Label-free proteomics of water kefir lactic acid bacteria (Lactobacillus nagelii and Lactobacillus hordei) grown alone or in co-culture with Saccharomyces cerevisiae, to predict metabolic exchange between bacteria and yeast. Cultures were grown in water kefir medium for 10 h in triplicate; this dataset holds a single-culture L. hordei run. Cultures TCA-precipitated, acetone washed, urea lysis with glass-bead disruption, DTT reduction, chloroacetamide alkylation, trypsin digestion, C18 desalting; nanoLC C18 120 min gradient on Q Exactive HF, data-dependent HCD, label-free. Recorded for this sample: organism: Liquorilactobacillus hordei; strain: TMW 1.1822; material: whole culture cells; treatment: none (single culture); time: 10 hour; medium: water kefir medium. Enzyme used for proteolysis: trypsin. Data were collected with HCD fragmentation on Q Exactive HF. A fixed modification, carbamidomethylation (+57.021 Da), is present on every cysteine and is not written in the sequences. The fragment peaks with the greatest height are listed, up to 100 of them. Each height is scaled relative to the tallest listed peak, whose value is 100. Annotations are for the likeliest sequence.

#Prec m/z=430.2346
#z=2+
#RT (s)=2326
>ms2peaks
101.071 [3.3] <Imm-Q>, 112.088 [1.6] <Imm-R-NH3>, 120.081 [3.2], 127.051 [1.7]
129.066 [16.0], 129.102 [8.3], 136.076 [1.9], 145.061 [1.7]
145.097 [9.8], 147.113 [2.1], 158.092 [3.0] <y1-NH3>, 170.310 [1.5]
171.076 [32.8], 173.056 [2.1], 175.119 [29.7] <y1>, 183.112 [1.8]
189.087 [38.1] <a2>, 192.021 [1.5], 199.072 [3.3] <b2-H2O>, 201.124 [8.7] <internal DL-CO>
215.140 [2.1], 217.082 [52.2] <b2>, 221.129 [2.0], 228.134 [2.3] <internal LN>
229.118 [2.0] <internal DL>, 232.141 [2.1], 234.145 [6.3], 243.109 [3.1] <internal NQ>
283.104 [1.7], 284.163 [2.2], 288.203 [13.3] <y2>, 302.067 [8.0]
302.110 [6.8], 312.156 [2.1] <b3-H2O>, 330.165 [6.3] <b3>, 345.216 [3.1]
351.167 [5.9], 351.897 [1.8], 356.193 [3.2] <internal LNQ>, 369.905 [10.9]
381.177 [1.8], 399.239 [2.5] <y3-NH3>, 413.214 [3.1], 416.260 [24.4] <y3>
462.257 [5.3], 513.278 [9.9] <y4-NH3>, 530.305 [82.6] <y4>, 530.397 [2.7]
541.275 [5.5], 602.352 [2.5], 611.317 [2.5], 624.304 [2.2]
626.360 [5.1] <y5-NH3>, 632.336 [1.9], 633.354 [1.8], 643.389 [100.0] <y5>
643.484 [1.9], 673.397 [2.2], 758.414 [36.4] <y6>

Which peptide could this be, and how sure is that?
TDLNQIR
Probability correct: 99%

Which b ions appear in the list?
b2 and b3.

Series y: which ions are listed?
y1, y2, y3, y4, y5 and y6.

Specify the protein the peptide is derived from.
Amino acid ABC transporter ATP-binding protein (BSQ49_01035, A0A3S6QLX0, Liquorilactobacillus hordei), residues 72 to 78.